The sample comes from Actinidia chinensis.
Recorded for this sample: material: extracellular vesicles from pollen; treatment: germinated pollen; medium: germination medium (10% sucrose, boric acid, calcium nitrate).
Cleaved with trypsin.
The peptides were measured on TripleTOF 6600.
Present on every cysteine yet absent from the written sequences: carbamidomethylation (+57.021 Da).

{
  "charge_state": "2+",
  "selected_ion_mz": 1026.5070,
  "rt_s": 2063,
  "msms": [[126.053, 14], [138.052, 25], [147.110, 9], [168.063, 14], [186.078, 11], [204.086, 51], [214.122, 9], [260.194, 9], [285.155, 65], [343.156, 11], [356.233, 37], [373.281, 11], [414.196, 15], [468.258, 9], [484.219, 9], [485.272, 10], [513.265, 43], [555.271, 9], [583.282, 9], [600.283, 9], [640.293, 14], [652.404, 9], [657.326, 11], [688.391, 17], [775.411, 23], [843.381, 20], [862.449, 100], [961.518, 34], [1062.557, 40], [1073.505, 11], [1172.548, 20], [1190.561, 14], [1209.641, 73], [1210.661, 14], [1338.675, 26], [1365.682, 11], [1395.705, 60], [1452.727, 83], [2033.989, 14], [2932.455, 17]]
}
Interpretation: VANVESGGEFTVSSADEILK
Certainty: fairly confident
Formula: C88H142N22O34; Calculated monoisotopic mass: 2051.0059 Da; Taxon: Actinidia chinensis
Assigned peaks:
y8 862.45
y14 1452.73
y11 1209.64
b3 285.16
y13 1395.71
b5 513.27
y10 1062.56
y9 961.52
y12 1338.68
y7 775.41
b9 843.38
b12-H2O 1172.55
y6 688.39
internal ANVE 414.20
b7-NH3 640.29
b12 1190.56
y3 373.28
b7 657.33
b11-H2O 1073.51
a5 485.27
b6-NH3 583.28
y1 147.11
y2 260.19